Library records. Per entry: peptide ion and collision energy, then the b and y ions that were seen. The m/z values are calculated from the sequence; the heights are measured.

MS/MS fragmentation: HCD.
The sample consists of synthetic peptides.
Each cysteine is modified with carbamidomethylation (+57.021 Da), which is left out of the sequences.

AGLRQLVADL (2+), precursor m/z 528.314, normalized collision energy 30
129.066, 1.0 (b2)
132.102, 46.0 (y1)
242.150, 2.0 (b3)
247.129, 82.0 (y2)
263.658, 2.0 (b5^2)
318.166, 17.0 (y3)
320.200, 19.0 (b6^2)
369.735, 19.0 (b7^2)
398.251, 6.0 (b4)
405.253, 6.0 (b8^2)
417.234, 4.0 (y4)
462.767, 18.0 (b9^2)
526.310, 9.0 (b5)
639.394, 67.0 (b6)
738.462, 100.0 (b7)
809.499, 86.0 (b8)
814.478, 3.0 (y7)
924.526, 63.0 (b9)

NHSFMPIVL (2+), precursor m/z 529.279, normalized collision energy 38
132.102, 21.0 (y1)
231.170, 22.0 (y2)
252.109, 39.0 (b2)
339.141, 19.0 (b3)
357.655, 4.0 (b6^2)
486.210, 45.0 (b4)
617.250, 100.0 (b5)
714.303, 11.0 (b6)
827.387, 11.0 (b7)

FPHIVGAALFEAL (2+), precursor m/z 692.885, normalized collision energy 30
132.102, 30.0 (y1)
203.139, 46.0 (y2)
332.182, 5.0 (y3)
382.187, 5.0 (b3)
397.221, 6.0 (b8^2)
453.763, 23.0 (b9^2)
479.250, 3.0 (y4)
495.271, 8.0 (b4)
527.298, 13.0 (b10^2)
591.819, 10.0 (b11^2)
594.340, 11.0 (b5)
627.338, 1.0 (b12^2)
651.361, 3.0 (b6)
722.398, 11.0 (b7)
793.436, 51.0 (b8)
906.520, 100.0 (b9)
1053.588, 26.0 (b10)
1182.631, 20.0 (b11)
1253.668, 5.0 (b12)

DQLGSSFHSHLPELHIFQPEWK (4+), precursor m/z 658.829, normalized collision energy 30
147.113, 11.2 (y1)
244.093, 100.0 (b2)
333.192, 30.6 (y2)
357.177, 8.2 (b3)
542.782, 11.2 (y8^2)
559.287, 24.5 (y4)
599.324, 15.3 (y9^2)
633.328, 9.2 (y15^3)
682.351, 3.1 (y16^3)
711.362, 7.1 (y17^3)
712.372, 32.6 (y11^2)
740.373, 11.2 (y18^3)
759.380, 96.9 (y19^3)
768.914, 5.1 (y12^2)
797.074, 64.3 (y20^3)
834.414, 40.8 (y6)
837.444, 5.1 (y13^2)
843.405, 3.1 (b15^2)
880.960, 11.2 (y14^2)
947.499, 18.4 (y7)
949.489, 8.2 (y15^2)
973.481, 3.1 (b17^2)
1084.557, 9.2 (y8)
1423.737, 3.1 (y11)

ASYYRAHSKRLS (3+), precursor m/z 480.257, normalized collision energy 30
106.050, 1.0 (y1)
110.071, 2.0 (imm. H)
159.076, 12.0 (b2)
295.685, 5.0 (y5^2)
364.214, 2.0 (y6^2)
375.235, 1.0 (y3)
425.204, 4.0 (b7^2)
468.720, 1.0 (b8^2)
477.783, 7.0 (y8^2)
503.330, 4.0 (y4)
559.315, 37.0 (y9^2)
590.362, 15.0 (y5)
640.847, 100.0 (y10^2)
684.363, 99.0 (y11^2)
712.341, 2.0 (b6)
727.421, 1.0 (y6)
798.458, 2.0 (y7)
849.400, 1.0 (b7)

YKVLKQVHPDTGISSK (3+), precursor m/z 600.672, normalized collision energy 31
147.113, 32.0 (y1)
234.145, 14.0 (y2)
292.166, 51.0 (b2)
321.177, 17.0 (y3)
391.234, 28.0 (b3)
402.709, 40.0 (y8^2)
471.238, 10.0 (y9^2)
491.282, 5.0 (y5)
498.803, 23.0 (b8^2)
504.318, 6.0 (b4)
520.772, 2.0 (y10^2)
584.801, 8.0 (y11^2)
592.330, 20.0 (y6)
604.843, 3.0 (b10^2)
648.849, 42.0 (y12^2)
683.878, 7.0 (b12^2)
705.391, 52.0 (y13^2)
707.357, 7.0 (y7)
740.420, 5.0 (b13^2)
754.925, 100.0 (y14^2)
783.936, 3.0 (b14^2)
804.410, 72.0 (y8)
818.973, 9.0 (y15^2)
859.540, 3.0 (b7)
941.469, 15.0 (y9)
996.599, 11.0 (b8)
1040.537, 6.0 (y10)
1168.596, 4.0 (y11)
1296.691, 2.0 (y12)

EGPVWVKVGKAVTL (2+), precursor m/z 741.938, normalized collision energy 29
132.102, 30.8 (y1)
187.071, 15.4 (b2)
233.150, 100.0 (y2)
284.124, 30.8 (b3)
383.193, 30.8 (b4)
550.845, 23.1 (y10^2)
569.272, 38.5 (b5)
576.332, 30.8 (b11^2)
588.372, 30.8 (y6)
625.866, 38.5 (b12^2)
648.906, 30.8 (y12^2)
668.340, 30.8 (b6)
676.390, 38.5 (b13^2)
677.416, 15.4 (y13^2)
815.535, 61.5 (y8)
895.504, 23.1 (b8)
914.603, 53.9 (y9)
1100.683, 61.5 (y10)
1250.726, 23.1 (b12)

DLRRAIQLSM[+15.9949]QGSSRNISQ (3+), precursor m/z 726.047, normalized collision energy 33
147.076, 90.9 (y1)
234.108, 90.9 (y2)
271.164, 18.2 (b4^2)
306.682, 18.2 (b5^2)
363.224, 27.3 (b6^2)
427.254, 45.4 (b7^2)
483.796, 18.2 (b8^2)
527.312, 36.4 (b9^2)
600.830, 9.1 (b10^2)
617.337, 18.2 (y5)
693.370, 36.4 (b12^2)
704.369, 27.3 (y6)
791.401, 27.3 (y7)
848.422, 100.0 (y8)
976.481, 36.4 (y9)